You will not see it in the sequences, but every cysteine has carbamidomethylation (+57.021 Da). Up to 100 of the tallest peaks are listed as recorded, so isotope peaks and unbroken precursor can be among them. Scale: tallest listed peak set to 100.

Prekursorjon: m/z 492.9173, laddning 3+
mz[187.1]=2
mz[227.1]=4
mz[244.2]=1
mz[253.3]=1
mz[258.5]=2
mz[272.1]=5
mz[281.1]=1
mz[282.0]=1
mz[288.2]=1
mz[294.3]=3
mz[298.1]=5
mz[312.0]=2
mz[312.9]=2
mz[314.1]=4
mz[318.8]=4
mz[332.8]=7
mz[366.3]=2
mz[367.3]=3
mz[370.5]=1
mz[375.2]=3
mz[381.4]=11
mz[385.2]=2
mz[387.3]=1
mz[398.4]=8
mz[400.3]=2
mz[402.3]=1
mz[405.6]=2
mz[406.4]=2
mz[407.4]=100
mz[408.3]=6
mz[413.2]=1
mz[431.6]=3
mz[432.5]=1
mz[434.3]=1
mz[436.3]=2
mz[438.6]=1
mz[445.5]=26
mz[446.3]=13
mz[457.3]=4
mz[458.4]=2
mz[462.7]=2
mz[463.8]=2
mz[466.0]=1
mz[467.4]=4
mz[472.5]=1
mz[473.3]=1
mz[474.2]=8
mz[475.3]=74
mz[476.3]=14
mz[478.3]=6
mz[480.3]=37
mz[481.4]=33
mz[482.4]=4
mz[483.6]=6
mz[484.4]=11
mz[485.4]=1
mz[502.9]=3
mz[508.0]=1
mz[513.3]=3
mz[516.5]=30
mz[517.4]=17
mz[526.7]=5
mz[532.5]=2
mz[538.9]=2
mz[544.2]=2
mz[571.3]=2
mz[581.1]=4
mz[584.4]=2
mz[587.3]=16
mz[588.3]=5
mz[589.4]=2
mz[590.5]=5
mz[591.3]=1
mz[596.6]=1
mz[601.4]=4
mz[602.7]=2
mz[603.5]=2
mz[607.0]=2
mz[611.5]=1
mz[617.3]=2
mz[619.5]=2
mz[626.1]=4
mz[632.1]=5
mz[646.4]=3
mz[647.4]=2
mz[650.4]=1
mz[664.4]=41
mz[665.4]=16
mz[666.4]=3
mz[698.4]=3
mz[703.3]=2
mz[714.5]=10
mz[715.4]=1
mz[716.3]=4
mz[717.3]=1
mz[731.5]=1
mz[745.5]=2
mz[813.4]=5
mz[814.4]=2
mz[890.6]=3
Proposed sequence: GHIGLWPEAAFAAH 99%
Elemental formula: C70H97N19O17; Monoisotopic mass: 1475.7310 Da; Matched intensity: 39%; From protein: Uncharacterized protein (CHLRE_12g510550v5, A0A2K3D2L5); Protein positions: 563-576; Protein's organism: Chlamydomonas reinhardtii; Order taken from the database: G1-L5, A9-F11, A13-H14
Fragment annotation: y8++ at 407.4, b6 at 664.4, y4 or b8++ at 445.5, b6 13C at 665.4, y6 at 587.3, b7++ at 381.4, y8-H2O++ at 398.4, b5 at 478.3, y6 13C at 588.3, b11++ at 590.5, y8 at 813.4, y3 at 298.1, y2 at 227.1, y7 at 716.3, b6-H2O at 646.4, b8 at 890.6, y7-H2O at 698.4, y8 13C at 814.4, y7 13C at 717.3

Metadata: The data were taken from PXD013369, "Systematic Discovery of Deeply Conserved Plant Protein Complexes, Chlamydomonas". The sample comes from Chlamydomonas reinhardtii. Peptides were produced with trypsin as the protease. Fragment masses are of low resolution, good to about 0.5 m/z.